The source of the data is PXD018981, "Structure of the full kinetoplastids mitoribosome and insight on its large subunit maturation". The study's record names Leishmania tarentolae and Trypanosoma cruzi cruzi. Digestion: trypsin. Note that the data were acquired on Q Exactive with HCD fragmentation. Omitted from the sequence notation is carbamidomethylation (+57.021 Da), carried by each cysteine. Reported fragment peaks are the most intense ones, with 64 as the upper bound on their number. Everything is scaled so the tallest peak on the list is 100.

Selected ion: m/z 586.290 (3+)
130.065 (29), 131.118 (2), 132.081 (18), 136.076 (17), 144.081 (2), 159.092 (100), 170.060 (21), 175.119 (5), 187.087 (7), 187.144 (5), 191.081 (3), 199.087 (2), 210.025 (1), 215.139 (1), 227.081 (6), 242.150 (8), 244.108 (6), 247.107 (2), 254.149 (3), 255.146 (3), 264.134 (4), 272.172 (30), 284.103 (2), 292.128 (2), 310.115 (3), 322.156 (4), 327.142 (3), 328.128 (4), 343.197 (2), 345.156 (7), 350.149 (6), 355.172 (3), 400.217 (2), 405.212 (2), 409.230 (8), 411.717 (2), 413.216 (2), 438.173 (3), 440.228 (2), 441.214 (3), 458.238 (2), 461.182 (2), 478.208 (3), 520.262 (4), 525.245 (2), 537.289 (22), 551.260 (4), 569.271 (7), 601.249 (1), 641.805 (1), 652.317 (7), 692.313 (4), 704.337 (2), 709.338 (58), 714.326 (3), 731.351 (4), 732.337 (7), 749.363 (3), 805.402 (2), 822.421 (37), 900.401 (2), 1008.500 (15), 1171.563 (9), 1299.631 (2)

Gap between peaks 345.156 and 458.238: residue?
The peaks are 113.082 apart, matching leucine or isoleucine (L/I) with residue mass 113.084.

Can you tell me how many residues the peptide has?
14 residues long.

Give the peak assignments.
175.119 -> y1 +R, 272.172 -> y2 +P, 409.230 -> y3 +H, 537.289 -> y4 +Q, 652.317 -> y5 +D, 709.338 -> y6 +G, 355.172 -> y6^2, 822.421 -> y7 +L, 411.717 -> y7^2, 1008.500 -> y8 +W, 1171.563 -> y9 +Y, 1299.631 -> y10 +Q, 244.108 -> b2 +WG, 345.156 -> b3 +T, 458.238 -> b4 +L, 749.363 -> b6 +QY, 255.146 -> y2-NH3, 520.262 -> y4-NH3, 692.313 -> y6-NH3, 805.402 -> y7-NH3, 641.805 -> y10-NH3^2, 327.142 -> b3-H2O, 440.228 -> b4-H2O, 569.271 -> b5-NH3, 731.351 -> b6-H2O, 732.337 -> b6-NH3, 187.144 -> int(TL-CO), 215.139 -> int(TL), 242.150 -> int(LQ), 264.134 -> int(QY-CO), 292.128 -> int(QY), 322.156 -> int(YW-CO), 343.197 -> int(TLQ), 350.149 -> int(YW), 400.217 -> int(GTLQ), 405.212 -> int(LQY), 438.173 -> int(GDQH), 478.208 -> int(QYW), 136.076 -> imm. Y, 159.092 -> imm. W

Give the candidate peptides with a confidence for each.
WGTLQYWLGDQHPR
Estimated probability: 99%

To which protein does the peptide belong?
Uncharacterized protein (LtaPh_2706400, A0A640KK59, Leishmania tarentolae), residues 130 to 143.